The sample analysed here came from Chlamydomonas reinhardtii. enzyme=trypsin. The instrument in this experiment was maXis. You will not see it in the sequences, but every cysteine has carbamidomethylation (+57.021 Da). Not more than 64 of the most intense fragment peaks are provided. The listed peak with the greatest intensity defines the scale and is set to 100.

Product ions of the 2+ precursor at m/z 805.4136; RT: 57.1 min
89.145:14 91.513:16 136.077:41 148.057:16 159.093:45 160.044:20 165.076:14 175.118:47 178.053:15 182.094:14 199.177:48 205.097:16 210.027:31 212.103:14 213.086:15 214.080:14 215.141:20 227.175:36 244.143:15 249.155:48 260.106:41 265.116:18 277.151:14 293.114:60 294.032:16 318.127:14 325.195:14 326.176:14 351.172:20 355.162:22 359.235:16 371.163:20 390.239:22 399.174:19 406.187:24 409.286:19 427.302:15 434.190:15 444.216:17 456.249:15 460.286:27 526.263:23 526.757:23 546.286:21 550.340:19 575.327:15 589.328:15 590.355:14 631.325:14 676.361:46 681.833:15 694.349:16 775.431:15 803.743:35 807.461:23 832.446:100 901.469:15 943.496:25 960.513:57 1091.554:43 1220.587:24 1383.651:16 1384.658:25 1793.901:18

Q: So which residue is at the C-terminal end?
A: Arginine (R)

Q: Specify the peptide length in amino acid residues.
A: The peptide has 14 residues.

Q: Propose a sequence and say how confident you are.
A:
1. ILYEMQGVSETIAR (high)

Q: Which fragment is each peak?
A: 175.12 y(1), 359.24 y(3), 460.29 y(4), 589.33 y(5), 676.36 y(6), 775.43 y(7), 832.45 y(8), 960.51 y(9), 1091.55 y(10), 546.29 y(10)(2+), 1220.59 y(11), 1383.65 y(12), 227.18 b(2), 390.24 b(3), 943.50 y(9)-NH3, 199.18 a(2), 318.13 SET internal, 136.08 imm. Y, 1384.66 y(12) iso1

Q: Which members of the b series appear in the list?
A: b2 and b3.

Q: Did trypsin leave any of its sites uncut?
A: No missed sites.

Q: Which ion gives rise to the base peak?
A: m/z 832.446 is y(8): the last 8 residues (GVSETIAR), charge 1+.